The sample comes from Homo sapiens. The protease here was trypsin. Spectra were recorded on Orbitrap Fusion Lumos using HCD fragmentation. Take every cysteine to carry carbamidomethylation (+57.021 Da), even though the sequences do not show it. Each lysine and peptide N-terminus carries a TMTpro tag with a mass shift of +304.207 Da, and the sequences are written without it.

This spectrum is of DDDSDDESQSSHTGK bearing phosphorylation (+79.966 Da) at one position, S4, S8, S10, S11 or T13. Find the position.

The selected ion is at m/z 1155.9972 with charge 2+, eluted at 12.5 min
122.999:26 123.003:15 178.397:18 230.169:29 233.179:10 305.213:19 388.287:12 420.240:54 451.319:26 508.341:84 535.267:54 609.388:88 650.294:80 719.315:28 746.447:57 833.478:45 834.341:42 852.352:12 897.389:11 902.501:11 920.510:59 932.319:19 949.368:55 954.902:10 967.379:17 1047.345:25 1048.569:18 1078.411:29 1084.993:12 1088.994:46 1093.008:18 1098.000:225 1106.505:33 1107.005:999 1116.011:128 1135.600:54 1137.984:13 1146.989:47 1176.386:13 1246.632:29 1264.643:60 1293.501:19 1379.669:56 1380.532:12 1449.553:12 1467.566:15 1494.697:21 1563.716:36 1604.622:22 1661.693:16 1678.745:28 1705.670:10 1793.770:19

S4 accounts for y(8) at 1135.600, y(9) at 1264.643 and y(10) at 1379.669, which S8 cannot do. S4, not S10, is consistent with y(6) at 920.510, y(9) at 1264.643 and y(10) at 1379.669. The assignment to S4 agrees with y(6) at 920.510, y(9) at 1264.643 and y(10) at 1379.669, while the assignment to S11 does not. Answer: S4 (DDDS[Phospho]DDESQSSHTGK).

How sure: 0.99
Identified fragments:
p-H3PO4^2 1107.005
y(3) 609.388
y(2) 508.341
b(3) 650.294
y(9) 1264.643
y(6) 920.510
y(4) 746.447
y(10) 1379.669
b(6)-H3PO4 949.368
b(1) 420.240
y(8) 1135.600
b(2) 535.267
p-H2O^2 1146.989
y(5) 833.478
b(5)-H3PO4 834.341
y(12)-H3PO4 1563.716
y(9)-H2O 1246.632
b(7)-H3PO4 1078.411
b(4)-H3PO4 719.315
y(13)-H3PO4 1678.745
y(1) 451.319
b(6) 1047.345
b(12)-H3PO4 1604.622
y(11) 1494.697
cleaved tag 305.213
y(14)-H3PO4 1793.770
b(9)-H3PO4 1293.501
b(5) 932.319
y(7) 1048.569
y(12) 1661.693
b(11)-H3PO4 1467.566
b(7) 1176.386
b(10)-H3PO4 1380.532
y(14)-H3PO4^2 897.389
y(6)-H2O 902.501
b(13)-H3PO4 1705.670